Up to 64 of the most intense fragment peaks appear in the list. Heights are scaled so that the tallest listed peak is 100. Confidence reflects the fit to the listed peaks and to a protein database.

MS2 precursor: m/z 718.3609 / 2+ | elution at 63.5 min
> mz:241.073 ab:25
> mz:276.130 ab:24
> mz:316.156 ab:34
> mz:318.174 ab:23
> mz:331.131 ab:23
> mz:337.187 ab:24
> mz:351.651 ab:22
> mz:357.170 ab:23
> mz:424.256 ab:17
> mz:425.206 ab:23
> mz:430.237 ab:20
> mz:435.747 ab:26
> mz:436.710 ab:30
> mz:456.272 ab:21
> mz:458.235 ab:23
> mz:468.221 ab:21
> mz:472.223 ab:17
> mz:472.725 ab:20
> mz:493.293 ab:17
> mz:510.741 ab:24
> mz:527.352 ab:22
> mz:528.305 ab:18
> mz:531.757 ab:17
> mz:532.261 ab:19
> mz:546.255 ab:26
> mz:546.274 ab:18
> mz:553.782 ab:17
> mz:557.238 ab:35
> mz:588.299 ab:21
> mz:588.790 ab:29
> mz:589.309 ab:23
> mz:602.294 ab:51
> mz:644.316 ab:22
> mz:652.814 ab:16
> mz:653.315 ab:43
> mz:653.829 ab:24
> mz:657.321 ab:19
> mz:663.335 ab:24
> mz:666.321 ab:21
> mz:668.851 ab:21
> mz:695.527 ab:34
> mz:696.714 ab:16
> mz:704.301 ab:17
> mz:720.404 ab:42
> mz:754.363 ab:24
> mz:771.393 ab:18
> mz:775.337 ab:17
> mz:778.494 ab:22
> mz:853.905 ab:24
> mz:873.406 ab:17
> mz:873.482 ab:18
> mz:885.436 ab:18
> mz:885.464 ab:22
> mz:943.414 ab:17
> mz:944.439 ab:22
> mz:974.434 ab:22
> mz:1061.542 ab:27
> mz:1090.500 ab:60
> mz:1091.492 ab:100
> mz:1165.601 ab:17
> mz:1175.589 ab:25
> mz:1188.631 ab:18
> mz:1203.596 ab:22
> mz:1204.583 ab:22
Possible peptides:
#1 APFAAHGYGAFLTL 0.40
Matched peaks:
> mz:241.073 ab:25 ?
> mz:276.130 ab:24 ?
> mz:316.156 ab:34 ?
> mz:318.174 ab:23 ?
> mz:331.131 ab:23 ?
> mz:337.187 ab:24 ?
> mz:351.651 ab:22 ?
> mz:357.170 ab:23 ?
> mz:424.256 ab:17 ?
> mz:425.206 ab:23 ?
> mz:430.237 ab:20 a(5)
> mz:435.747 ab:26 ?
> mz:436.710 ab:30 b(9)^2
> mz:456.272 ab:21 ?
> mz:458.235 ab:23 b(5)
> mz:468.221 ab:21 ?
> mz:472.223 ab:17 b(10)^2
> mz:472.725 ab:20 b(10)^2 iso1
> mz:493.293 ab:17 y(4)
> mz:510.741 ab:24 ?
> mz:527.352 ab:22 ?
> mz:528.305 ab:18 ?
> mz:531.757 ab:17 ?
> mz:532.261 ab:19 ?
> mz:546.255 ab:26 ?
> mz:546.274 ab:18 ?
> mz:553.782 ab:17 ?
> mz:557.238 ab:35 ?
> mz:588.299 ab:21 ?
> mz:588.790 ab:29 ?
> mz:589.309 ab:23 ?
> mz:602.294 ab:51 b(12)^2
> mz:644.316 ab:22 ?
> mz:652.814 ab:16 b(13)^2
> mz:653.315 ab:43 ?
> mz:653.829 ab:24 ?
> mz:657.321 ab:19 ?
> mz:663.335 ab:24 ?
> mz:666.321 ab:21 ?
> mz:668.851 ab:21 ?
> mz:695.527 ab:34 ?
> mz:696.714 ab:16 ?
> mz:704.301 ab:17 ?
> mz:720.404 ab:42 ?
> mz:754.363 ab:24 ?
> mz:771.393 ab:18 ?
> mz:775.337 ab:17 ?
> mz:778.494 ab:22 ?
> mz:853.905 ab:24 ?
> mz:873.406 ab:17 ?
> mz:873.482 ab:18 ?
> mz:885.436 ab:18 ?
> mz:885.464 ab:22 ?
> mz:943.414 ab:17 b(10)
> mz:944.439 ab:22 ?
> mz:974.434 ab:22 ?
> mz:1061.542 ab:27 ?
> mz:1090.500 ab:60 b(11)
> mz:1091.492 ab:100 ?
> mz:1165.601 ab:17 ?
> mz:1175.589 ab:25 a(12)
> mz:1188.631 ab:18 ?
> mz:1203.596 ab:22 b(12)
> mz:1204.583 ab:22 ?

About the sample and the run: Protein digestion was performed with trypsin. MS/MS acquired on timsTOF Pro.